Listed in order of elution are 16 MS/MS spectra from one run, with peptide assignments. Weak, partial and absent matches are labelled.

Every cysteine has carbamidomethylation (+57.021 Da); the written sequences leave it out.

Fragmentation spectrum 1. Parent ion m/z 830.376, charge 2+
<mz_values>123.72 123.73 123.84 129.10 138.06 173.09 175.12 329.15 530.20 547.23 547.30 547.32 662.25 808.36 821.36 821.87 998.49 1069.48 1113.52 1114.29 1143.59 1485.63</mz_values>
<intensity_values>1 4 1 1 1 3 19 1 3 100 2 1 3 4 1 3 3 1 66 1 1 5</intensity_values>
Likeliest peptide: TASPIRENEDPCDR
Confidence: 0.90
Next best: none in contention
Protein match: Propionyl-CoA carboxylase beta chain, mitochondrial (NEMVEDRAFT_v1g188859, A7SED5)
Order not shown by the fragments: T1-A2, S3-E9, P11-D13
Identified fragments: 175.12 = y1, 547.23 = y4, 662.25 = y5, 173.09 = b2, 998.49 = b9, 1113.52 = b10, 1485.63 = b13, 530.20 = y4-NH3, 821.36 = p-H2O(2+), 821.87 = p-NH3(2+)

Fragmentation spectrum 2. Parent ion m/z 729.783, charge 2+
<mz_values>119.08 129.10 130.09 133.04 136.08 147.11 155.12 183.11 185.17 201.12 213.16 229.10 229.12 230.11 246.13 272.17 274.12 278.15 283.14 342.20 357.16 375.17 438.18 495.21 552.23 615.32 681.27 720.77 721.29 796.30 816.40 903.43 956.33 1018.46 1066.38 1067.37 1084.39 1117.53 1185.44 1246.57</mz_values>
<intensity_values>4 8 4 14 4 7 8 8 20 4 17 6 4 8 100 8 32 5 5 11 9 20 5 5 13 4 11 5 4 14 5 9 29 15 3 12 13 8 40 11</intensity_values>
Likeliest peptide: CLTQCDEGGCMK
Confidence: 0.99
Next best: none in contention
Protein match: Toxin NvePTx1 (v1g239401, A7RMN1)
Order not shown by the fragments: C1-L2
Identified fragments: 147.11 = y1, 278.15 = y2, 438.18 = y3, 495.21 = y4, 552.23 = y5, 681.27 = y6, 796.30 = y7, 956.33 = y8, 1084.39 = y9, 1185.44 = y10, 274.12 = b2, 375.17 = b3, 129.10 = y1-H2O, 130.09 = y1-NH3, 1066.38 = y9-H2O, 1067.37 = y9-NH3, 357.16 = b3-H2O, 133.04 = a1, 246.13 = a2, 720.77 = p-H2O(2+), 230.11 = internal TQ
Probably co-isolated: IVEVDSSNSQQPR/2 at m/z 729.87, with 213.16 = b2, 272.17 = y2, 342.20 = b3, 615.32 = y5, 816.40 = y7, 903.43 = y8, 1018.46 = y9, 1117.53 = y10, 1246.57 = y11

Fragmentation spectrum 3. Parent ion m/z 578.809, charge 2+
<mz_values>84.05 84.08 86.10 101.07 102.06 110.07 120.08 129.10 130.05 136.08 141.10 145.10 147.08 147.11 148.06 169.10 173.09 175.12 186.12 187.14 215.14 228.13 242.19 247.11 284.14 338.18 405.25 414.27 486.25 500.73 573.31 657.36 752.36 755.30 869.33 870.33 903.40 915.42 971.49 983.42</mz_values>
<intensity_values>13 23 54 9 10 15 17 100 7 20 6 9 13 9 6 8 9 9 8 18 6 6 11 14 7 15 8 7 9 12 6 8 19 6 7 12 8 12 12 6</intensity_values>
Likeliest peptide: GKPDDVMPGIK
Confidence: 0.90
Next best: none in contention
Protein match: Ubiquitin-like domain-containing protein (NEMVEDRAFT_v1g93761, A7RUD6)
Order not shown by the fragments: G1-K2, P3-M7, P8-I10
Identified fragments: 147.11 = y1, 414.27 = y4, 971.49 = y9, 486.25 = y9(2+), 186.12 = b2, 129.10 = y1-H2O, 242.19 = y2-H2O, 169.10 = b2-NH3, 84.08 = K-NH3 immonium, 86.10 = L/I immonium

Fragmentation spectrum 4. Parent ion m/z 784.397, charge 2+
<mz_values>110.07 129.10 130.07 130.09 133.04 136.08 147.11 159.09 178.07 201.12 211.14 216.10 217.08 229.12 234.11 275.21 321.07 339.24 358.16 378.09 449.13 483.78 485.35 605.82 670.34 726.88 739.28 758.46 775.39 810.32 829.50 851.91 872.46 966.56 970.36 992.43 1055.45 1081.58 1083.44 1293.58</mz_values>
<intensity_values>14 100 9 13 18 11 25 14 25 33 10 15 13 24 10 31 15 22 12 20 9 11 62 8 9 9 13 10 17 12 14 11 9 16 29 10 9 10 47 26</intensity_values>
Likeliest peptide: DLEEDHACIPLKK
Confidence: 0.99
Next best: none in contention
Order not shown by the fragments: P10-L11
Identified fragments: 147.11 = y1, 275.21 = y2, 485.35 = y4, 758.46 = y6, 829.50 = y7, 966.56 = y8, 483.78 = y8(2+), 1081.58 = y9, 605.82 = y10(2+), 670.34 = y11(2+), 726.88 = y12(2+), 229.12 = b2, 358.16 = b3, 739.28 = b6, 810.32 = b7, 970.36 = b8, 1083.44 = b9, 1293.58 = b11, 129.10 = y1-H2O, 130.09 = y1-NH3, 201.12 = a2, 1055.45 = a9, 775.39 = p-H2O(2+), 211.14 = internal IP, 339.24 = internal PLK, 110.07 = H immonium, 133.04 = C(cam) immonium

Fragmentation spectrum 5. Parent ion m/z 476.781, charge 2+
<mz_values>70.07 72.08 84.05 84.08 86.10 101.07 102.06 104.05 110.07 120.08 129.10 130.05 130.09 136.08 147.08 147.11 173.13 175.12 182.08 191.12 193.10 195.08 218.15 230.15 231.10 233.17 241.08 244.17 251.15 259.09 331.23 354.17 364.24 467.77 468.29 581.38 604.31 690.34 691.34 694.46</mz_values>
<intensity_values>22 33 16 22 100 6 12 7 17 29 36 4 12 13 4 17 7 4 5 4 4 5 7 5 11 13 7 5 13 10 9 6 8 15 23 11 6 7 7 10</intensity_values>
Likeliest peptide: EELIHLAK
Confidence: 0.99
Next best: none in contention
Protein match: 14-3-3 domain-containing protein (NEMVEDRAFT_v1g165473, A7S252)
Order not shown by the fragments: none
Identified fragments: 147.11 = y1, 218.15 = y2, 331.23 = y3, 468.29 = y4, 581.38 = y5, 694.46 = y6, 259.09 = b2, 129.10 = y1-H2O, 130.09 = y1-NH3, 241.08 = b2-H2O, 354.17 = b3-H2O, 604.31 = b5-H2O, 102.06 = a1, 231.10 = a2, 467.77 = p-H2O(2+), 251.15 = internal IH, 364.24 = internal LIH, 84.05 = E-H2O immonium, 84.08 = K-NH3 immonium, 86.10 = L/I immonium, 110.07 = H immonium

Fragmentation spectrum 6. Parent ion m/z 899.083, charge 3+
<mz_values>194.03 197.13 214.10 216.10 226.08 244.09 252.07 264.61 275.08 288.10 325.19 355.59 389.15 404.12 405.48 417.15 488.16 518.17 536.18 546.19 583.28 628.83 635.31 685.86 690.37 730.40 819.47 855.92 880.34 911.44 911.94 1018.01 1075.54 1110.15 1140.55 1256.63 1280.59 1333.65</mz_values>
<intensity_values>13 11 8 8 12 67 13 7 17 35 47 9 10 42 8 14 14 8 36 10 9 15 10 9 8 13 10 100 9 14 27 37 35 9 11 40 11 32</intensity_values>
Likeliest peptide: [Acetyl]-MNEEDPVQPEDIPNNEKQENKR
Confidence: 0.90
Next best: none in contention
Protein match: MARVEL domain-containing protein (NEMVEDRAFT_v1g240132, A7RRC3)
Order not shown by the fragments: M1-N2, P6-Q8, P9-I12, P13-R22
Identified fragments: 1256.63 = y10, 628.83 = y10(2+), 855.92 = y14(2+), 1018.01 = y17(2+), 1075.54 = y18(2+), 288.10 = b2, 417.15 = b3, 546.19 = b4, 911.44 = y15-NH3(2+), 389.15 = a3, 325.19 = internal PVQ, 488.16 = internal NEED, 911.94 = y15-NH3(2+)+i

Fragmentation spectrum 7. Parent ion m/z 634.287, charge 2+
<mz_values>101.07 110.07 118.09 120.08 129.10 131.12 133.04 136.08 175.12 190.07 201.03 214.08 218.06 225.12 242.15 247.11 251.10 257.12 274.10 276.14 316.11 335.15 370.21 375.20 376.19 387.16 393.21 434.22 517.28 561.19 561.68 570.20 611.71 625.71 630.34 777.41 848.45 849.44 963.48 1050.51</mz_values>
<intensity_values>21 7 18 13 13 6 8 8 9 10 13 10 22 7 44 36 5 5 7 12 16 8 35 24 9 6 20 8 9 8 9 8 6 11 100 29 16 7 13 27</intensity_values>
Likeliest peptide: GCSDAFPVVCR
Confidence: 0.99
Next best: none in contention
Protein match: Neuropeptide ShK-like2 (A7SRR3)
Order not shown by the fragments: G1-C2, P7-V8
Identified fragments: 175.12 = y1, 335.15 = y2, 434.22 = y3, 630.34 = y5, 777.41 = y6, 848.45 = y7, 963.48 = y8, 1050.51 = y9, 218.06 = b2, 190.07 = a2, 274.10 = internal SDA, 120.08 = F immonium, 133.04 = C(cam) immonium

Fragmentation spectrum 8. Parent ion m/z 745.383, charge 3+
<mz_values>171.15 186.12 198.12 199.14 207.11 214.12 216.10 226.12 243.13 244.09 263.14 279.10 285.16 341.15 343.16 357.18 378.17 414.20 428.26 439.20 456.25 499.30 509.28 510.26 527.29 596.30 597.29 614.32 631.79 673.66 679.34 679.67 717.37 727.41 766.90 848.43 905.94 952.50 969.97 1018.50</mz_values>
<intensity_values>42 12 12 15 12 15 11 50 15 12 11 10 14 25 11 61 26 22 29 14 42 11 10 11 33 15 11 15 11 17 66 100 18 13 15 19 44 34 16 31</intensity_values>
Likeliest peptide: VVPQDYVANPNDRNYTGALK
Confidence: 0.90
Next best: none in contention
Protein match: Uncharacterized protein (NEMVEDRAFT_v1g243450, A7S7W7)
Order not shown by the fragments: A8-K20
Identified fragments: 717.37 = y13(2+), 766.90 = y14(2+), 848.43 = y15(2+), 905.94 = y16(2+), 969.97 = y17(2+), 1018.50 = y18(2+), 679.34 = y18(3+), 199.14 = b2, 510.26 = y9-H2O(2+), 171.15 = a2, 285.16 = internal VAN, 341.15 = internal PQD, 378.17 = internal DYV, 679.67 = y18(3+)+i

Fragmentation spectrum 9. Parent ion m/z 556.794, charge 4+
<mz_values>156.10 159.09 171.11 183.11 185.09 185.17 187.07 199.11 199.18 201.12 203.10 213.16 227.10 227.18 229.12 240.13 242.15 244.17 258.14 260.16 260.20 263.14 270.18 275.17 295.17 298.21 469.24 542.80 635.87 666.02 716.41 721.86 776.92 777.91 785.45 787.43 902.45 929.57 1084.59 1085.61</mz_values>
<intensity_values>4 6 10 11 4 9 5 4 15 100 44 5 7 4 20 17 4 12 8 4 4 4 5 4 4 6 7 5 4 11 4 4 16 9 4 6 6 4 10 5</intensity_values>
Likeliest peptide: DLADEKPENKPEIDELLQK
Confidence: 0.60
Next best: something else (0.40)
Identified fragments: 275.17 = y2, 1084.59 = y9, 542.80 = y9(2+), 776.92 = y13(2+), 666.02 = y17(3+), 229.12 = b2, 258.14 = y2-NH3, 201.12 = a2, 187.07 = internal AD, 199.11 = internal PE-CO, 199.18 = internal LL-CO, 227.10 = internal PE, 227.18 = internal LL, 242.15 = internal LQ, 469.24 = internal KPEN

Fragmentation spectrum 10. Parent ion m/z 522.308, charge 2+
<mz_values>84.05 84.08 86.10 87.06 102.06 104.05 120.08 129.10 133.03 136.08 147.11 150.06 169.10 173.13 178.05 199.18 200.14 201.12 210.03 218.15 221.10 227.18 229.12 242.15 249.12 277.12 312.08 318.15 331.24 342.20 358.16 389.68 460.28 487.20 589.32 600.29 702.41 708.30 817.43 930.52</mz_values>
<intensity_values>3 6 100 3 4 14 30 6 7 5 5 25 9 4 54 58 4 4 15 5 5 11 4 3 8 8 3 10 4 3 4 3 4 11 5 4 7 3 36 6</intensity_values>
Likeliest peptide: LIDLEEIAK
Confidence: 0.99
Next best: none in contention
Protein match: Staphylococcal nuclease domain-containing protein 1 (NEMVEDRAFT_v1g183195, A7RXU0)
Order not shown by the fragments: none
Identified fragments: 147.11 = y1, 218.15 = y2, 331.24 = y3, 460.28 = y4, 589.32 = y5, 702.41 = y6, 817.43 = y7, 930.52 = y8, 227.18 = b2, 342.20 = b3, 129.10 = y1-H2O, 200.14 = y2-H2O, 201.12 = y2-NH3, 199.18 = a2, 229.12 = internal ID, 358.16 = internal DLE, 487.20 = internal DLEE, 84.05 = E-H2O immonium, 84.08 = K-NH3 immonium, 86.10 = L/I immonium, 102.06 = E immonium

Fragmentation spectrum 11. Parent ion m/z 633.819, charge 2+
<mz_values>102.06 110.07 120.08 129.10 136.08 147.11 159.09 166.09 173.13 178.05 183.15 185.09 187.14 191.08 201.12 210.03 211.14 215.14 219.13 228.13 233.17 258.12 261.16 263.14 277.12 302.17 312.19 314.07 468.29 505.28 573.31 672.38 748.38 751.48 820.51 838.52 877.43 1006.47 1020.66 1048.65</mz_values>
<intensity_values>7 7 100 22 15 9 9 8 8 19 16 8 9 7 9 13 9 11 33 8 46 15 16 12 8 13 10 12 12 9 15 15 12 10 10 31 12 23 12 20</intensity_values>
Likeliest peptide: LFEEGWMQVK
Confidence: 0.99
Next best: none in contention
Protein match: NADP-dependent oxidoreductase domain-containing protein (NEMVEDRAFT_v1g166341, A7S4K0)
Order not shown by the fragments: L1-F2, G5-W6, M7-V9
Identified fragments: 147.11 = y1, 505.28 = y4, 748.38 = y6, 877.43 = y7, 1006.47 = y8, 261.16 = b2, 129.10 = y1-H2O, 233.17 = a2, 102.06 = E immonium, 120.08 = F immonium, 159.09 = W immonium

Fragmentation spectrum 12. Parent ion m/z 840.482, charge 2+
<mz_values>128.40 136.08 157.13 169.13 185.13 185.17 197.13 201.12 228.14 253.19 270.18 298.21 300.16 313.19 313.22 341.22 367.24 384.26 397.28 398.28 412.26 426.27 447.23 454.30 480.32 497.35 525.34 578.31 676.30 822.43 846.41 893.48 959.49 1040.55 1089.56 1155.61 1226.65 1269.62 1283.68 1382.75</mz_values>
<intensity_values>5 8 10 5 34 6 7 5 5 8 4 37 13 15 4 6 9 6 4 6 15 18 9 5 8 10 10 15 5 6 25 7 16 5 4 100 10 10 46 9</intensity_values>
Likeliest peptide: ALLVGAPVIGLNDSGGAR
Confidence: 0.99
Next best: none in contention
Protein match: Propionyl-CoA carboxylase beta chain, mitochondrial (NEMVEDRAFT_v1g188859, A7SED5)
Order not shown by the fragments: A1-L2, P7-V8, G10-L11, N12-D13, S14-R18
Identified fragments: 447.23 = y5, 676.30 = y7, 846.41 = y9, 959.49 = y10, 1155.61 = y12, 578.31 = y12(2+), 1226.65 = y13, 1283.68 = y14, 1382.75 = y15, 185.13 = b2, 298.21 = b3, 397.28 = b4, 454.30 = b5, 525.34 = b6, 1040.55 = y11-H2O, 157.13 = a2, 497.35 = a6, 169.13 = internal PV-CO, 197.13 = internal PV, 228.14 = internal LN, 270.18 = internal LVG, 341.22 = internal LVGA, 367.24 = internal PVIG, 480.32 = internal PVIGL

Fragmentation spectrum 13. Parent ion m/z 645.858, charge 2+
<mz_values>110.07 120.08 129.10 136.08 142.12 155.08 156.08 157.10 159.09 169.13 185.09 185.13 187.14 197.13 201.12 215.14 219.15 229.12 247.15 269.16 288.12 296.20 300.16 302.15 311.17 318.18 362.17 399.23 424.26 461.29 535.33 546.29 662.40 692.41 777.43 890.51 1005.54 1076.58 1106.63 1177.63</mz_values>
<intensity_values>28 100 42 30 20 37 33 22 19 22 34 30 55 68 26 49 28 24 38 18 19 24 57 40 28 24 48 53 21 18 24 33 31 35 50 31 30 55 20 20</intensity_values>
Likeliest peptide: PSIEDTLFQLK
Confidence: 0.60
Next best: something else (0.40)
Identified fragments: 535.33 = y4, 1106.63 = y9, 185.09 = b2, 129.10 = y1-H2O, 157.10 = a2, 120.08 = F immonium

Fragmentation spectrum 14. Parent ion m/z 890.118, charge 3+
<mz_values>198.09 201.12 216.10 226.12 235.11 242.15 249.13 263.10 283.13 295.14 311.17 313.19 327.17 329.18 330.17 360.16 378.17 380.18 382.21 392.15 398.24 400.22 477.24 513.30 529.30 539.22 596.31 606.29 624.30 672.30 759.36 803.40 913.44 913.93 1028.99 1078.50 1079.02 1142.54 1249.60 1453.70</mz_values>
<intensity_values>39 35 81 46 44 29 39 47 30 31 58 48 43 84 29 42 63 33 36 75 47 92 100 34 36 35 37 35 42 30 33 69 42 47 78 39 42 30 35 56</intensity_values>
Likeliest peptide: NTIALVGSSPQFPHGMIDPIEEMGK
Confidence: 0.90
Next best: none in contention
Protein match: sphinganine-1-phosphate aldolase (NEMVEDRAFT_v1g159899, A7RKY4)
Order not shown by the fragments: N1-T2, G7-S9, P10-F12, P13-D18, P19-K25
Identified fragments: 803.40 = y7, 1453.70 = y13, 913.44 = y16(2+), 1028.99 = y19(2+), 1078.50 = y20(2+), 216.10 = b2, 329.18 = b3, 400.22 = b4, 513.30 = b5, 198.09 = b2-H2O, 311.17 = b3-H2O, 382.21 = b4-H2O

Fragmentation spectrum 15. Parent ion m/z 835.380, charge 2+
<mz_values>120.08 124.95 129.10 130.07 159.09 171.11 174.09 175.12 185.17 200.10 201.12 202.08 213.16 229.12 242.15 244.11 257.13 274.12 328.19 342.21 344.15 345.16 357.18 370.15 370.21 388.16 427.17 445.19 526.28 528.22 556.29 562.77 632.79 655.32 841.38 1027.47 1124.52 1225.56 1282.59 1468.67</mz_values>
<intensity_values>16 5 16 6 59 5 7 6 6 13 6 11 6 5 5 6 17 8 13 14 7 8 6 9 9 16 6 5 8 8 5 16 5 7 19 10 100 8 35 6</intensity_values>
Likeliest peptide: NSWGTPWGEEGFFR
Confidence: 0.99
Next best: none in contention
Protein match: cathepsin X (NEMVEDRAFT_v1g117697, A7SGN5)
Order not shown by the fragments: N1-S2, G8-E9, G11-F13
Identified fragments: 175.12 = y1, 526.28 = y4, 655.32 = y5, 841.38 = y7, 1027.47 = y8, 1124.52 = y9, 562.77 = y9(2+), 1282.59 = y11, 1468.67 = y12, 202.08 = b2, 388.16 = b3, 445.19 = b4, 632.79 = y11-H2O(2+), 370.15 = b3-H2O, 427.17 = b4-H2O, 528.22 = b5-H2O, 174.09 = a2, 244.11 = internal WG, 274.12 = internal SW, 345.16 = internal WGT, 120.08 = F immonium, 159.09 = W immonium

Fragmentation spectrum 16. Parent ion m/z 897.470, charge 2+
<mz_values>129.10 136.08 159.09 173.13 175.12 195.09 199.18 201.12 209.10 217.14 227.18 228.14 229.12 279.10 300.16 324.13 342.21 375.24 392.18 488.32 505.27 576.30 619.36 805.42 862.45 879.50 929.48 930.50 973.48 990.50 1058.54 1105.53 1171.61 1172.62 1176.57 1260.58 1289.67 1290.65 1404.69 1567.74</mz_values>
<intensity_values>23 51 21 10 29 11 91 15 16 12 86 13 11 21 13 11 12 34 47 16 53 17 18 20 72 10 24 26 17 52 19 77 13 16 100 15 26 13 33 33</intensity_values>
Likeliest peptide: LIYDLADQGGEMLSLR
Confidence: 0.99
Next best: none in contention
Protein match: histidine--tRNA ligase (NEMVEDRAFT_v1g185216, A7S3F9)
Order not shown by the fragments: G10-E11, S14-L15
Identified fragments: 175.12 = y1, 375.24 = y3, 488.32 = y4, 619.36 = y5, 805.42 = y7, 862.45 = y8, 990.50 = y9, 1105.53 = y10, 1176.57 = y11, 1289.67 = y12, 1404.69 = y13, 1567.74 = y14, 227.18 = b2, 505.27 = b4, 973.48 = y9-NH3, 199.18 = a2, 173.13 = internal LS-CO, 201.12 = internal LS, 229.12 = internal DL, 279.10 = internal YD, 300.16 = internal DLA, 392.18 = internal IYD, 136.08 = Y immonium

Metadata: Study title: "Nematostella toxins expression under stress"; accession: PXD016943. The sample comes from Nematostella vectensis. Recorded for this sample: material: whole polyps (3 females pooled); strain: North Carolina population; treatment: control (20 °C, normal conditions). Peptides were generated by digestion with trypsin. Tandem mass spectra were obtained on Q Exactive by means of HCD fragmentation.